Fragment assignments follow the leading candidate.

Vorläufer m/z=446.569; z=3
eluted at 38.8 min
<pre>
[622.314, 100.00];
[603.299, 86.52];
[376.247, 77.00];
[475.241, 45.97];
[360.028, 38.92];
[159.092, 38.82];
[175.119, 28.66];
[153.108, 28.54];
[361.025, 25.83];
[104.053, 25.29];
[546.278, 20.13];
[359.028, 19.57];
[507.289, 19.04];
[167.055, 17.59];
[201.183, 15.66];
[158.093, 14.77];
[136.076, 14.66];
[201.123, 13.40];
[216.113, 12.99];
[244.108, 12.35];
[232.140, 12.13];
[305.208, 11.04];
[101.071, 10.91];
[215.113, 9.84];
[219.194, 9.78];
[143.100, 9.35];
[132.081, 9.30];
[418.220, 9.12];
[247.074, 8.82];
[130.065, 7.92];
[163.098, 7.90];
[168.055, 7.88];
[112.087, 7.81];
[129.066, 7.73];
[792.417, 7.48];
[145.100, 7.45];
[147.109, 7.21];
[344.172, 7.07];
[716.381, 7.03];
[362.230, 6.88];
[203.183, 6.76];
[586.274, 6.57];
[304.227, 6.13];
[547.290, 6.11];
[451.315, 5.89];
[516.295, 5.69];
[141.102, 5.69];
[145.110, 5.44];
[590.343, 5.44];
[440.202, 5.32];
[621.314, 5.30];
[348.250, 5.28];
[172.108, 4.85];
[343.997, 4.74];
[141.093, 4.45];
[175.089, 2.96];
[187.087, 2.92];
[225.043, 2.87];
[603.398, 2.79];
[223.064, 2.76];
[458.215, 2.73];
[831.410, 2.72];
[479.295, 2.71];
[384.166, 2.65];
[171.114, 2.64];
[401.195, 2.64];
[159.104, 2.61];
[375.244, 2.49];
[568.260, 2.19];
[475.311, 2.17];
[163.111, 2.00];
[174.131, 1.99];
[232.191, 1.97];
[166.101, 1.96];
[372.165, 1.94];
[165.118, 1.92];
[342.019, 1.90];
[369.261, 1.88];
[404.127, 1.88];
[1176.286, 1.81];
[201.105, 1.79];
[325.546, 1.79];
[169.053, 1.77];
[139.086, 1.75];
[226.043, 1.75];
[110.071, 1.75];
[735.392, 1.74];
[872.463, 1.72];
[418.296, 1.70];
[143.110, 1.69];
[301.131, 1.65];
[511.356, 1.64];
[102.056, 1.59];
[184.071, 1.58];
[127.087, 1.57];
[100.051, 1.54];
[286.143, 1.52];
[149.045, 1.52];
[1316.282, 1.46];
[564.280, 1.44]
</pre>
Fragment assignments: {"175.119": "y1 +R", "232.140": "y2 +G", "418.220": "y3 +W", "475.241": "y4 +G", "546.278": "y5 +A", "603.299": "y6 +G", "716.381": "y7 +I", "831.410": "y8 +D", "376.247": "b1 +[+304.2054]-A", "507.289": "b2 +M", "622.314": "b3 +D", "735.392": "b4 +I", "792.417": "b5 +G", "158.093": "y1-NH3", "215.113": "y2-NH3", "401.195": "y3-NH3", "458.215": "y4-NH3", "586.274": "y6-NH3", "348.250": "a1", "479.295": "a2", "101.071": "internal GA-CO", "129.066": "internal GA", "171.114": "internal IG", "216.113": "internal GW-CO", "244.108": "internal GW", "247.074": "internal MD", "301.131": "internal GWG", "372.165": "internal GAGW", "104.053": "immonium M", "112.087": "immonium R-NH3", "159.092": "immonium W"}
Possible peptides:
- [+304.2054]-AMDIGAGWGR, 0.99
PTMs: an iTRAQ 8-plex tag on the N-terminus; Molecular formula: C51[13C]7H92N17[15N]O16S; Bond coverage: 9 of 9; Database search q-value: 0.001; Measured neutral mass: 1336.685 Da; Residues the ladder does not order: none

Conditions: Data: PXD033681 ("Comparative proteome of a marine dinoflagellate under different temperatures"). Sample organism: Prorocentrum donghaiense. Sample conditions: material: cells; medium: K medium in filtered seawater (30 psu); itraq mix: 19, 22, 25 and 28 °C, two biological replicates each. The sample was digested using trypsin. Mass spectrometer: Q Exactive. Fragmentation method: HCD.